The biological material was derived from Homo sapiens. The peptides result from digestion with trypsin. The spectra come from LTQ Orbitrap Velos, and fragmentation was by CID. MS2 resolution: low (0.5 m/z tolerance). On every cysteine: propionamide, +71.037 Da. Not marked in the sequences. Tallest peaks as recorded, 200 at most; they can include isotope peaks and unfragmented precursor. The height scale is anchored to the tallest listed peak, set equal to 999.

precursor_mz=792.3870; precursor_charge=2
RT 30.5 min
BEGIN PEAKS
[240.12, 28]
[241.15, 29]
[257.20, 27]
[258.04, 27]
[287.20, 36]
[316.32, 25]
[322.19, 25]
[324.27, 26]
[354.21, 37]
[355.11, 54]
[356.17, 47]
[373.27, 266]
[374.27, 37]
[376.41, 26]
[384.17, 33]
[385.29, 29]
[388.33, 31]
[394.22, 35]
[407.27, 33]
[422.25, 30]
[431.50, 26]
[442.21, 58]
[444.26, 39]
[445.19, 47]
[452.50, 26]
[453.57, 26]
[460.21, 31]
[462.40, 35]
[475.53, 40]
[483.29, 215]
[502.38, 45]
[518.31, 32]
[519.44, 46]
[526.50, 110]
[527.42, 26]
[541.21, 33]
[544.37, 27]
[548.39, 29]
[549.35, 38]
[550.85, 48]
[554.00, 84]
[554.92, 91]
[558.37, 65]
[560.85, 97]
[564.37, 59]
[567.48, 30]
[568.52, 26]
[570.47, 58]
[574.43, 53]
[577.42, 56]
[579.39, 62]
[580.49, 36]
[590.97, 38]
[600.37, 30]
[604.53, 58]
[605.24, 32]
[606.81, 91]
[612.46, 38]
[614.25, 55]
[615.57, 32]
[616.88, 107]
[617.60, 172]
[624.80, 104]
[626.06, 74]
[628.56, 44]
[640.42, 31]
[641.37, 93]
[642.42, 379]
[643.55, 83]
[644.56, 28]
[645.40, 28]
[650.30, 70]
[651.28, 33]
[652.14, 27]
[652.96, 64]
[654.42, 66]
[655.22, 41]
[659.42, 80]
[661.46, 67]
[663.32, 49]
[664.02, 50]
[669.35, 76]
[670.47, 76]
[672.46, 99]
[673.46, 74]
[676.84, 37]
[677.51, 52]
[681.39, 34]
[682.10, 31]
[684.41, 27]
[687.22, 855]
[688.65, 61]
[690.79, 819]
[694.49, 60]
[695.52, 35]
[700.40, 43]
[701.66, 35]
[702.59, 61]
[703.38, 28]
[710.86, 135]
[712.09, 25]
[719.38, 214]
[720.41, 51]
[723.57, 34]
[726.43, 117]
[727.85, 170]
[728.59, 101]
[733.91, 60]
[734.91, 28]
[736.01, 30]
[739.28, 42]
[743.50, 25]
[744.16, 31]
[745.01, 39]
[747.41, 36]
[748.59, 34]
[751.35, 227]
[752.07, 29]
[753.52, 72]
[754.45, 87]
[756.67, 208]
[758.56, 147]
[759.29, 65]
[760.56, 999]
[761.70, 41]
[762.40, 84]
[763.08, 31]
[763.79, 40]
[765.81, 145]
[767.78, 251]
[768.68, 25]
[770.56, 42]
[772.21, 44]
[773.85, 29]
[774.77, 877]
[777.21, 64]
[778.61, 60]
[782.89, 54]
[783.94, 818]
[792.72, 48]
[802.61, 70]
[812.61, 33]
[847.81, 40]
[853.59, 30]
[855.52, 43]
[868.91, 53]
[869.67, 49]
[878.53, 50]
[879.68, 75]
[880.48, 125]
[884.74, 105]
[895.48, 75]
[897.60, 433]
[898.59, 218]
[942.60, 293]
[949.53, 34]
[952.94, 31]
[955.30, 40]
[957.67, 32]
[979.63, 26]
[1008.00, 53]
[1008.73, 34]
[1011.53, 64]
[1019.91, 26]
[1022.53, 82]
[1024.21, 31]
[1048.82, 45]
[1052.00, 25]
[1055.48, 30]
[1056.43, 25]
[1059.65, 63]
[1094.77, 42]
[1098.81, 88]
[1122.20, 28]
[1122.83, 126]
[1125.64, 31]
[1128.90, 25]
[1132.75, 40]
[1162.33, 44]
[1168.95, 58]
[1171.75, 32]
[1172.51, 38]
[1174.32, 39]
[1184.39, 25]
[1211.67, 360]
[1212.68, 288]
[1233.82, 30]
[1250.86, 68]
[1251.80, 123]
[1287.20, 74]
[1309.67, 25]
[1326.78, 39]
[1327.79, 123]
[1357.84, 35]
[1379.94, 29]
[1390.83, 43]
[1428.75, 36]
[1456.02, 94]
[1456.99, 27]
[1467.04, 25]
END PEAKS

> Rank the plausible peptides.
KEDLRPSAPQQEGE (0.99)

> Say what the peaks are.
373.27 -> b3; 374.27 -> b3 iso1; 462.40 -> y4; 642.42 -> b5; 643.55 -> b5 iso1; 687.22 -> y6; 690.79 -> b12(2+); 728.59 -> y13(2+); 758.56 -> y7; 880.48 -> b8-17; 897.60 -> b8; 898.59 -> b8 iso1; 942.60 -> y9; 1098.81 -> y10; 1122.83 -> b10; 1211.67 -> y11; 1212.68 -> y11 iso1; 1326.78 -> y12

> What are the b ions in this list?
b3, b5, b8, b10 and b12.